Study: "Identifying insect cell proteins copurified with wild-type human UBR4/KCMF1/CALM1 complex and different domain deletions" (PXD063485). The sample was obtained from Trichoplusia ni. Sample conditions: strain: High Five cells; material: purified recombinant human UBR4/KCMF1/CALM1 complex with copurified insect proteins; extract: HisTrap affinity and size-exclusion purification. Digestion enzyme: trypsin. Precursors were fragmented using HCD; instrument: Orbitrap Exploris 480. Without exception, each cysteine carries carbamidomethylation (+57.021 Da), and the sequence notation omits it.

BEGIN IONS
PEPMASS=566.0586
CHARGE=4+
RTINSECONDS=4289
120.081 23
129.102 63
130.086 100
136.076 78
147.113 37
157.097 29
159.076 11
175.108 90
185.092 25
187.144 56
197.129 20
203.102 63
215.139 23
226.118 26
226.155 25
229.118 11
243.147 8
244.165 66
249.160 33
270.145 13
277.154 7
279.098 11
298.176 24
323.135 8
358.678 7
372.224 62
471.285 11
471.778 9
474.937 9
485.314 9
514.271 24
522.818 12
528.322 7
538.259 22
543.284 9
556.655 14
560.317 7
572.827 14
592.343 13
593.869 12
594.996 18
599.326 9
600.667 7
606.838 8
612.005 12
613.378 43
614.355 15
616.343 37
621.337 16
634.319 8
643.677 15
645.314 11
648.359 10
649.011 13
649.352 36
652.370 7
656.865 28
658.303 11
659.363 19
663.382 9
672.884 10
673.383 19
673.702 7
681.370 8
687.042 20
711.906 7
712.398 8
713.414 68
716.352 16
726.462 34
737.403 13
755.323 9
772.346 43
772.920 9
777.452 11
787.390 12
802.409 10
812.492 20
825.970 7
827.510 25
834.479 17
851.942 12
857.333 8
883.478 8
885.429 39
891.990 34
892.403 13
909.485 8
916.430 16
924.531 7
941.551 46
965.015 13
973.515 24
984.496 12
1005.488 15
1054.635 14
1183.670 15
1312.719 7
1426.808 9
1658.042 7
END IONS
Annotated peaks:
y1	147.11
y2	244.17
y5	613.38
y6	726.46
y7	827.51
y8	941.55
y8++	471.29
y9	1054.64
y10	1183.67
y10++	592.34
y11	1312.72
y11++	656.87
y12++	713.41
y13++	777.45
y14++	834.48
y14+++	556.66
y15++	891.99
y15+++	595.00
y16++	973.52
y16+++	649.35
y17+++	687.04
b2	203.10
y1-H2O	129.10
y1-NH3	130.09
y2-H2O	226.16
y8-NH3	924.53
y11-NH3++	648.36
y14-NH3++	825.97
y15-NH3++	883.48
y16-NH3++	965.02
b2-H2O	185.09
b3-H2O	298.18
a2	175.11
internal-TI-CO	187.14
internal-VP	197.13
internal-TI	215.14
internal-NK	243.15
internal-IY-CO	249.16
internal-IY	277.15
internal-YD	279.10
imm(Y)	136.08
Likeliest peptide: TTIYDNKLEEINTLNRVPK (prob. 99%)
Modifications: none
Precursor mass error: -0.4 ppm
Bond coverage: 15 of 18
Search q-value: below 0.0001
Observed mass: 2260.205 Da